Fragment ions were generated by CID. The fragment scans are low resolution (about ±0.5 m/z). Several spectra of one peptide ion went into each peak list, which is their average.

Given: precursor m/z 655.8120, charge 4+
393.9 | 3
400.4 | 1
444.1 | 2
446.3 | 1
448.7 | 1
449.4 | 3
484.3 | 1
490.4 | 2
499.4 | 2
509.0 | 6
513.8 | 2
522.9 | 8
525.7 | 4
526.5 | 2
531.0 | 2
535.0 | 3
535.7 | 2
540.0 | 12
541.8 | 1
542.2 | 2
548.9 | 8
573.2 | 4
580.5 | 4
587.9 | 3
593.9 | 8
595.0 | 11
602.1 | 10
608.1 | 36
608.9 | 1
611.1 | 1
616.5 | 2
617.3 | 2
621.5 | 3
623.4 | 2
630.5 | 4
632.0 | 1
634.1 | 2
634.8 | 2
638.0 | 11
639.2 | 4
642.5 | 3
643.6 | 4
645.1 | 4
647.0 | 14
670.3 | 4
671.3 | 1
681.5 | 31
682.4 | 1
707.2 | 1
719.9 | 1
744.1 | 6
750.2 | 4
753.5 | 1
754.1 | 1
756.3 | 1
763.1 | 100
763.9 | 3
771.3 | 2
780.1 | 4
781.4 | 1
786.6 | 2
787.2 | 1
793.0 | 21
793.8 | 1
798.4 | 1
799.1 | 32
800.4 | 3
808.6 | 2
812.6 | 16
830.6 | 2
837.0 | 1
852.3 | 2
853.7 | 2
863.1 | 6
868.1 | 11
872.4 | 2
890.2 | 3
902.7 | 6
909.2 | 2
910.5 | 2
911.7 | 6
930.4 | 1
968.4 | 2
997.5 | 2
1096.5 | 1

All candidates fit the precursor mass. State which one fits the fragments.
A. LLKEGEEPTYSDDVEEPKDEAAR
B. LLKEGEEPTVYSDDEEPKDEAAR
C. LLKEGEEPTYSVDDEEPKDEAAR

Best fit: B
Matches (b and y ions) = 21 for A, 27 for B and 21 for C.

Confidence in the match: 99%
Fragment annotation: b10-H2O++ = 540.0 | y16-H2O+++ = 602.1 | y16+++ = 608.1 | b11++ = 630.5 | y11++ = 638.0 | b6 = 670.3 | b6 iso1 = 671.3 | y12++ = 681.5 | y13++ = 763.1 | y21+++ = 799.1 | y14++ = 812.6 | y15++ = 863.1